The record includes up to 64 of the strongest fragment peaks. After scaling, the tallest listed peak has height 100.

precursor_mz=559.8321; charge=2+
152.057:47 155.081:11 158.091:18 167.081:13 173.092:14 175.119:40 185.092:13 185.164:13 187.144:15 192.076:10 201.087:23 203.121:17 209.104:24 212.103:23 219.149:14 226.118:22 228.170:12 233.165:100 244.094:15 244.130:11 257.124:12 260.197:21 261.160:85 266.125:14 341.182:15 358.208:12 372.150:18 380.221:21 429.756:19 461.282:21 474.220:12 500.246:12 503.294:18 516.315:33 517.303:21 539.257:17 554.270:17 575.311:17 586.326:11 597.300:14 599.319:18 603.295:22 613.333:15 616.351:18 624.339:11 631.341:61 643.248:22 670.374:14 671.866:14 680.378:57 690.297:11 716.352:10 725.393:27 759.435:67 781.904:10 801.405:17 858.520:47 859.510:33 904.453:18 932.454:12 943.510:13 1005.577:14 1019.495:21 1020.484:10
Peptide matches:
* LFVKDGAQIK 0.99
Modified residues: none
Chemical formula: C52H87N13O14
Theoretical neutral mass: 1117.6495 Da
Bonds covered: 6 of 9
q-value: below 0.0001
Protein match: DNA-directed RNA polymerase subunit beta' (rpoC, Q5LMQ6)
Location: 999-1008
Taxon: Ruegeria pomeroyi
Order not fixed by the main ion series: G6-Q8, I9-K10
What each peak is:
152.057 47 n/a
155.081 11 n/a
158.091 18 n/a
167.081 13 n/a
173.092 14 n/a
175.119 40 n/a
185.092 13 n/a
185.164 13 n/a
187.144 15 n/a
192.076 10 n/a
201.087 23 n/a
203.121 17 n/a
209.104 24 n/a
212.103 23 n/a
219.149 14 n/a
226.118 22 n/a
228.170 12 n/a
233.165 100 a2
244.094 15 internal DGA
244.130 11 n/a
257.124 12 internal GAQ
260.197 21 y2
261.160 85 b2
266.125 14 n/a
341.182 15 n/a
358.208 12 n/a
372.150 18 internal DGAQ
380.221 21 y7 2+
429.756 19 y8 2+
461.282 21 n/a
474.220 12 n/a
500.246 12 n/a
503.294 18 y9 2+
516.315 33 y5
517.303 21 n/a
539.257 17 n/a
554.270 17 n/a
575.311 17 n/a
586.326 11 b5-NH3
597.300 14 n/a
599.319 18 n/a
603.295 22 n/a
613.333 15 y6-H2O
616.351 18 n/a
624.339 11 n/a
631.341 61 y6
643.248 22 n/a
670.374 14 n/a
671.866 14 n/a
680.378 57 n/a
690.297 11 n/a
716.352 10 n/a
725.393 27 n/a
759.435 67 y7
781.904 10 n/a
801.405 17 n/a
858.520 47 n/a
859.510 33 n/a
904.453 18 n/a
932.454 12 n/a
943.510 13 n/a
1005.577 14 y9
1019.495 21 n/a
1020.484 10 n/a

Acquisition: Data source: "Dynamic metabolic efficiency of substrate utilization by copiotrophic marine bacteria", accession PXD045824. Organisms in this study: Alteromonas macleodii and Ruegeria pomeroyi DSS-3. Sample details: strain: DSS-3; material: cells; medium: glucose + acetate. The proteins were cleaved with trypsin. Which instrument? Orbitrap Fusion.